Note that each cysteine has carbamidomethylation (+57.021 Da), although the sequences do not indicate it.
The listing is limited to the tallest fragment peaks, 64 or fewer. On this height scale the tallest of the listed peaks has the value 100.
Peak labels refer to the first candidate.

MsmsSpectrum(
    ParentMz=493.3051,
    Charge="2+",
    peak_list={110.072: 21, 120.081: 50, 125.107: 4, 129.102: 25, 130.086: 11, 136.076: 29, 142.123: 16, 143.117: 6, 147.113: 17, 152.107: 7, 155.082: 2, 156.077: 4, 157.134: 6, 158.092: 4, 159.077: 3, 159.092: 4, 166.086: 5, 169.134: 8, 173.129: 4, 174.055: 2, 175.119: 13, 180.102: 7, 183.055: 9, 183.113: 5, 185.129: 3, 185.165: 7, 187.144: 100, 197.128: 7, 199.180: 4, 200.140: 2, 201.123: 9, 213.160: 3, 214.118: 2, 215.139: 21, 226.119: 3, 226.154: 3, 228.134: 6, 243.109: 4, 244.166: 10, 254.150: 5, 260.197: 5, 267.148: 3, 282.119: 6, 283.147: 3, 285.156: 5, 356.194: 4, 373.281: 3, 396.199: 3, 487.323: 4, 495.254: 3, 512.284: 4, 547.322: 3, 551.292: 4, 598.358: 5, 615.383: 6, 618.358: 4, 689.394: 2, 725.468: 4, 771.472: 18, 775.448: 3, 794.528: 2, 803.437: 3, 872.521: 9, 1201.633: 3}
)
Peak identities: 129.102 -> y1-18, 130.086 -> y1-17, 147.113 -> y1, 187.144 -> a2, 197.128 -> b2-18, 215.139 -> b2, 244.166 -> y4(2+), 254.150 -> b3-18, 260.197 -> y2, 285.156 -> internal GVQ, 356.194 -> internal QNL, 373.281 -> y3, 487.323 -> y4, 598.358 -> y5-17, 615.383 -> y5, 771.472 -> y7, 872.521 -> y8
What it could be:
* LTGVQNLLK (0.99)
Elemental formula: C44H80N12O13 | Monoisotopic mass: 984.5968 Da | Error: -1.1 ppm | Neutral mass: 984.596 Da

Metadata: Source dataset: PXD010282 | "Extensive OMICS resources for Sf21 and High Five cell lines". Species in the dataset: Spodoptera frugiperda and Trichoplusia ni. Conditions of this sample: strain: Sf21; material: cells; extract: tryptic peptides, high pH reversed-phase prefractionated; method: MaxQuant Andromeda peak list, HCD FTMS. Proteolytic enzyme: trypsin. The peak lists were processed by MaxQuant, which moves fragments of known charge to their 1+ m/z.